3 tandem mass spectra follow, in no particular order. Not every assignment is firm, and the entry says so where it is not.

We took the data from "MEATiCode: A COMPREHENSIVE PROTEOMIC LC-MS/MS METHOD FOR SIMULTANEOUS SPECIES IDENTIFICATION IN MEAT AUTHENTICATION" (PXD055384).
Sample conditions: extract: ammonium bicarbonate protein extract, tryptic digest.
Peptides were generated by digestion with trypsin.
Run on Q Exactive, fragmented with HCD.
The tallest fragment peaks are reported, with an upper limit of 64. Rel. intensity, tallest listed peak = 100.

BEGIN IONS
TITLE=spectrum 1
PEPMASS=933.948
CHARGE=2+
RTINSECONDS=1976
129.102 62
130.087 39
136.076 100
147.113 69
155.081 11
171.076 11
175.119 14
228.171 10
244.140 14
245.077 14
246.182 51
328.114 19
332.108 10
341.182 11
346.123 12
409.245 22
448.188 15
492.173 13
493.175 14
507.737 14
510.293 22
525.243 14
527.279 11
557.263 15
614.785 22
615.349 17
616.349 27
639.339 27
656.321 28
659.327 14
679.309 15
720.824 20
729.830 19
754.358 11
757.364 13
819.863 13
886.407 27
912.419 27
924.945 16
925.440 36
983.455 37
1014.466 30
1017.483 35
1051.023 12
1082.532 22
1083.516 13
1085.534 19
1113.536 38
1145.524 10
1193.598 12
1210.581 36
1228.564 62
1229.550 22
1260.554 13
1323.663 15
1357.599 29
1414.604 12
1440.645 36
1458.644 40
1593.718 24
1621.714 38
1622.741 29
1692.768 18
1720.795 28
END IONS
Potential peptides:
#1 RSPWETEQVDETYVK (0.99)
PTMs: none
Formula: C82H123N21O29
Share of listed intensity explained: 68%
Ion assignments: {"147.11": "y1", "246.18": "y2", "409.25": "y3", "510.29": "y4", "639.34": "y5", "754.36": "y6", "244.14": "b2", "527.28": "b4", "656.32": "b5", "757.36": "b6", "886.41": "b7", "1014.47": "b8", "507.74": "b8(2+)", "1113.54": "b9", "1228.56": "b10", "614.79": "b10(2+)", "1357.60": "b11", "679.31": "b11(2+)", "1458.64": "b12", "729.83": "b12(2+)", "1621.71": "b13", "1720.80": "b14", "129.10": "y1-H2O", "130.09": "y1-NH3", "228.17": "y2-H2O", "1692.77": "y14-H2O", "1440.65": "b12-H2O", "720.82": "b12-H2O(2+)", "1085.53": "a9", "1593.72": "a13", "924.95": "prec-H2O(2+)", "925.44": "prec-NH3(2+)", "245.08": "DE internal", "328.11": "DET-H2O internal", "346.12": "DET internal", "136.08": "immonium Y"}

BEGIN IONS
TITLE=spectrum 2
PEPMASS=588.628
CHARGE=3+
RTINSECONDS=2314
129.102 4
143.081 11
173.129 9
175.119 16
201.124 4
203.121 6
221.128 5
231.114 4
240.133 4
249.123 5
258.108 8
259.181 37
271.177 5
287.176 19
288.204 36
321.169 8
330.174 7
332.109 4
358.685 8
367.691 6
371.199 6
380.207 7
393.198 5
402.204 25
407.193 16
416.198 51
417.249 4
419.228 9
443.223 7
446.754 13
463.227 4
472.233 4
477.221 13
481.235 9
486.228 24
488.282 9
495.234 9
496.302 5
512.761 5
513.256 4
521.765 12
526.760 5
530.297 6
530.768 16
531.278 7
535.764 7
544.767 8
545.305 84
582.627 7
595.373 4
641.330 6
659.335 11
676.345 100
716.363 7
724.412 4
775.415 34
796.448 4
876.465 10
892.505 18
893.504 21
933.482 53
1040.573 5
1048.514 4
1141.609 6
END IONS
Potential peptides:
#1 AADSEFTFPAEVAHLR at M+3 (0.90)
PTMs: none
Formula: C79H117N21O25
Share of listed intensity explained: 16%
Ion assignments: {"175.12": "y1", "288.20": "y2", "496.30": "y4", "595.37": "y5", "724.41": "y6", "892.51": "y8", "446.75": "y8(2+)", "143.08": "b2", "258.11": "b3", "271.18": "y2-NH3", "893.50": "y8 iso1"}

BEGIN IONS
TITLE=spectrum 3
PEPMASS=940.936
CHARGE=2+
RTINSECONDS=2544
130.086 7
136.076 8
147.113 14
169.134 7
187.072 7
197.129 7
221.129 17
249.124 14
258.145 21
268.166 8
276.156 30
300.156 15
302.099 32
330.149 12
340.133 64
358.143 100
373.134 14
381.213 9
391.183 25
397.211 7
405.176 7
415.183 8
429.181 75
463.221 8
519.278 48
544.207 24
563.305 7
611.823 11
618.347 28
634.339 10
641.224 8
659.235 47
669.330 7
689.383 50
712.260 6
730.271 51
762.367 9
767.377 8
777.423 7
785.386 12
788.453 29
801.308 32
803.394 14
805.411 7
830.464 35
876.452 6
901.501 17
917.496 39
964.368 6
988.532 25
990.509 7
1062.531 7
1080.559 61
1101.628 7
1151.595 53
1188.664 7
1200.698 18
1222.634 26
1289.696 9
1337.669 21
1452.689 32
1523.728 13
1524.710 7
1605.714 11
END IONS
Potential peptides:
#1 C(+39.99)TLADDAAYEVAVKDEK (0.70)
Ion assignments: {"147.11": "y1", "276.16": "y2", "391.18": "y3", "519.28": "y4", "618.35": "y5", "689.38": "y6", "788.45": "y7", "917.50": "y8", "1080.56": "y9", "1151.60": "y10", "1222.63": "y11", "611.82": "y11(2+)", "1337.67": "y12", "669.33": "y12(2+)", "1452.69": "y13", "1523.73": "y14", "762.37": "y14(2+)", "358.14": "b3", "429.18": "b4", "544.21": "b5", "659.24": "b6", "730.27": "b7", "801.31": "b8", "964.37": "b9", "1605.71": "b15", "130.09": "y1-NH3", "258.15": "y2-H2O", "340.13": "b3-H2O", "641.22": "b6-H2O", "712.26": "b7-H2O", "330.15": "a3", "187.07": "AD internal", "300.16": "LAD internal", "302.10": "ADD internal", "373.13": "ADDA internal", "415.18": "LADD internal", "463.22": "AYEV internal", "136.08": "immonium Y"}